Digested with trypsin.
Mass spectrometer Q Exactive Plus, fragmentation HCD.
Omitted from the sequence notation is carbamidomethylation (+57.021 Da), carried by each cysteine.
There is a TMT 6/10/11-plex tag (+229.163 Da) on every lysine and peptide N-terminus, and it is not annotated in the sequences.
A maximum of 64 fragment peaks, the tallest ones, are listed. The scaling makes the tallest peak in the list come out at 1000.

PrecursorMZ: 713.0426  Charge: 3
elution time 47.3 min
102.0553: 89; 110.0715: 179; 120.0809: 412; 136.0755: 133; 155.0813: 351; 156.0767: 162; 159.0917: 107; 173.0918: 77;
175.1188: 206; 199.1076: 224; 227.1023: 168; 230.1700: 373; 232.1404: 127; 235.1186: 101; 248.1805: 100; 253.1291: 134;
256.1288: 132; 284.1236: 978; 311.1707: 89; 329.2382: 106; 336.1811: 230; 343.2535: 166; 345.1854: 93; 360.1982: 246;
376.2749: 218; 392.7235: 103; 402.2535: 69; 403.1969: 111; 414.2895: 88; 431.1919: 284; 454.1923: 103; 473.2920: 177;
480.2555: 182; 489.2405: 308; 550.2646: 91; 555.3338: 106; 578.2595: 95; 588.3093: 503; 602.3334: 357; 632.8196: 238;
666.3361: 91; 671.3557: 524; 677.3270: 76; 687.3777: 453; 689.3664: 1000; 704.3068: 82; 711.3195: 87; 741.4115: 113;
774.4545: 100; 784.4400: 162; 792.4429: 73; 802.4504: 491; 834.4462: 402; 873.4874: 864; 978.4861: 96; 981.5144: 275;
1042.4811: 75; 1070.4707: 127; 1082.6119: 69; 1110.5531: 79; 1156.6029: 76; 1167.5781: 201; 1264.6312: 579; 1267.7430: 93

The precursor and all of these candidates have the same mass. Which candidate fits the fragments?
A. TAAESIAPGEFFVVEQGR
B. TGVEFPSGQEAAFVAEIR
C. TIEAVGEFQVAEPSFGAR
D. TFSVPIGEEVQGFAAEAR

A, namely TAAESIAPGEFFVVEQGR. In terms of matched b and y ions, the counts are 19 for A, 1 for B, 1 for C and 1 for D.

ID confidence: confident
Annotated peaks: 102.0553 Imm-E, 120.0809 Imm-F, 155.0813 int(PG), 175.1188 y1, 230.1700 whole tag, 232.1404 y2, 284.1236 int(PGE), 360.1982 y3, 402.2535 b2, 431.1919 int(PGEF), 473.2920 b3, 489.2405 y4, 578.2595 int(PGEFF), 588.3093 y5, 602.3334 b4, 632.8196 y11²⁺, 671.3557 b5-H2O, 677.3270 int(PGEFFV), 687.3777 y6, 689.3664 b5, 774.4545 a6, 784.4400 b6-H2O, 802.4504 b6, 834.4462 y7, 873.4874 b7, 981.5144 y8, 1110.5531 y9, 1156.6029 b10, 1167.5781 y10, 1264.6312 y11